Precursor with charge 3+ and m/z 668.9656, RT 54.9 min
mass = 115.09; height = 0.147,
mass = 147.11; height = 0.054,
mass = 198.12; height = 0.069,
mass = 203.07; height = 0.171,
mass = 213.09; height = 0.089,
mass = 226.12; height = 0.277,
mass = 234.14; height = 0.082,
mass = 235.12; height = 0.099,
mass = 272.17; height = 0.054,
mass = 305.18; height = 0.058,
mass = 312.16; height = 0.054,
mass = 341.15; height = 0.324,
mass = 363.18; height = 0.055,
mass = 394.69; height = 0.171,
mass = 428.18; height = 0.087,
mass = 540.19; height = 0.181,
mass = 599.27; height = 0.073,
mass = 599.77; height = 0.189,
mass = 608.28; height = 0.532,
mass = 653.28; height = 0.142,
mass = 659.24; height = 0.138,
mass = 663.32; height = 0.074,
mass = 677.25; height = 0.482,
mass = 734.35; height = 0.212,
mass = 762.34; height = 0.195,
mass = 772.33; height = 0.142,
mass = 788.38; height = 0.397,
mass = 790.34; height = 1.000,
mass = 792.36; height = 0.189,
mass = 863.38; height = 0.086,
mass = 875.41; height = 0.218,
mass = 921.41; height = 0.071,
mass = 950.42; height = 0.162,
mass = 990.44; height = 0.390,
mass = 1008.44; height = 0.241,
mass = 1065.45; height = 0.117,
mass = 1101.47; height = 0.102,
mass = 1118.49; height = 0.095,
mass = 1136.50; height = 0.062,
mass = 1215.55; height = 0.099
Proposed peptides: {"HPPDDDIPQDSPEQEASK": "50%", "HPPDDDLPQDSPEQEASK": "50%"}
The sequence fits with Ile and with Leu.
Precursor neutral mass: 2003.875 Da
Matched peaks, taking the likeliest candidate:
mass = 115.09; height = 0.147; ann = ?,
mass = 147.11; height = 0.054; ann = y1,
mass = 198.12; height = 0.069; ann = internal PQ-CO,
mass = 203.07; height = 0.171; ann = internal DS,
mass = 213.09; height = 0.089; ann = internal PD,
mass = 226.12; height = 0.277; ann = internal PQ,
mass = 234.14; height = 0.082; ann = y2,
mass = 235.12; height = 0.099; ann = b2,
mass = 272.17; height = 0.054; ann = ?,
mass = 305.18; height = 0.058; ann = y3,
mass = 312.16; height = 0.054; ann = ?,
mass = 341.15; height = 0.324; ann = internal PQD,
mass = 363.18; height = 0.055; ann = ?,
mass = 394.69; height = 0.171; ann = y7^2+,
mass = 428.18; height = 0.087; ann = internal PQDS,
mass = 540.19; height = 0.181; ann = internal PPDDD,
mass = 599.27; height = 0.073; ann = y11-H2O^2+,
mass = 599.77; height = 0.189; ann = y11-NH3^2+,
mass = 608.28; height = 0.532; ann = y11^2+,
mass = 653.28; height = 0.142; ann = internal PPDDDI,
mass = 659.24; height = 0.138; ann = b6-H2O,
mass = 663.32; height = 0.074; ann = ?,
mass = 677.25; height = 0.482; ann = b6,
mass = 734.35; height = 0.212; ann = ?,
mass = 762.34; height = 0.195; ann = a7,
mass = 772.33; height = 0.142; ann = b7-H2O,
mass = 788.38; height = 0.397; ann = y7,
mass = 790.34; height = 1.000; ann = b7,
mass = 792.36; height = 0.189; ann = ?,
mass = 863.38; height = 0.086; ann = ?,
mass = 875.41; height = 0.218; ann = y8,
mass = 921.41; height = 0.071; ann = ?,
mass = 950.42; height = 0.162; ann = ?,
mass = 990.44; height = 0.390; ann = y9,
mass = 1008.44; height = 0.241; ann = ?,
mass = 1065.45; height = 0.117; ann = ?,
mass = 1101.47; height = 0.102; ann = y10-NH3,
mass = 1118.49; height = 0.095; ann = y10,
mass = 1136.50; height = 0.062; ann = ?,
mass = 1215.55; height = 0.099; ann = y11

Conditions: A survey of the proteomes of about 100 taxonomically diverse organisms from all kingdoms of life (bacteria, archaea, protists, fungi, plants, animals), measured with one standardized workflow using a microstructured chromatography column. Eukaryotic digests were split into 8 high-pH reversed-phase fractions, while prokaryotes were measured as single runs. The data are used to compare proteome composition across species and to train peptide property prediction. Experimental condition: organism: Gallus gallus; fraction: high-pH fraction 7. The peptides come from proteins digested with trypsin. Mass spectrometer: Q Exactive. Fragmentation method: HCD.